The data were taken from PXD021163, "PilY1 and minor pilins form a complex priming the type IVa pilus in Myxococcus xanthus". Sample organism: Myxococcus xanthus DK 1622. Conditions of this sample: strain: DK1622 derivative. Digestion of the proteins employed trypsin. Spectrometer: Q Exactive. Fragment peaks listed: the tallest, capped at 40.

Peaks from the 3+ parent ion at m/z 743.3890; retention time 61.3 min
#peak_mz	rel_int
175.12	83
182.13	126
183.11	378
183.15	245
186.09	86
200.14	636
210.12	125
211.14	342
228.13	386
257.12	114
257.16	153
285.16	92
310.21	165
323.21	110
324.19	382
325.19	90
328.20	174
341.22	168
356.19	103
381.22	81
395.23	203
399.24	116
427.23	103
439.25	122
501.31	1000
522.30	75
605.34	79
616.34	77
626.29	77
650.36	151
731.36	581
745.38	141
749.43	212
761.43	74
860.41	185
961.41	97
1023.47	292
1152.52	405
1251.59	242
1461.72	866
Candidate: QVLAAGAGVPLVEYDEDPKTR 99%
Modified residues: none; Chemical formula: C98H158N26O33; Calculated monoisotopic mass: 2227.1485 Da; Precursor error: -1.5 ppm; Matched intensity: 83%; Backbone bonds with an ion: 11 of 20; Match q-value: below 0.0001; Source protein: Protein translocase subunit SecA (secA, Q1D1H8); Residues: 676-696
Labelled peaks:
| m/z | ion |
|---|---|
| 175.12 | y1 +R |
| 501.31 | y4 +PKT |
| 616.34 | y5 +D |
| 745.38 | y6 +E |
| 860.41 | y7 +D |
| 1023.47 | y8 +Y |
| 1152.52 | y9 +E |
| 1251.59 | y10 +V |
| 626.29 | y10^2 |
| 1461.72 | y12 +PL |
| 731.36 | y12^2 |
| 228.13 | b2 +QV |
| 341.22 | b3 +L |
| 210.12 | b2-H2O |
| 323.21 | b3-H2O |
| 324.19 | b3-NH3 |
| 395.23 | b4-NH3 |
| 522.30 | b6-H2O |
| 650.36 | b8-H2O |
| 749.43 | b9-H2O |
| 200.14 | a2 |
| 183.15 | int(PL-CO) |
| 186.09 | int(GAG) |
| 211.14 | int(PL) |
| 257.12 | int(AGAG) |
| 285.16 | int(GAGV) |
| 310.21 | int(VPL) |
| 439.25 | int(PLVE) |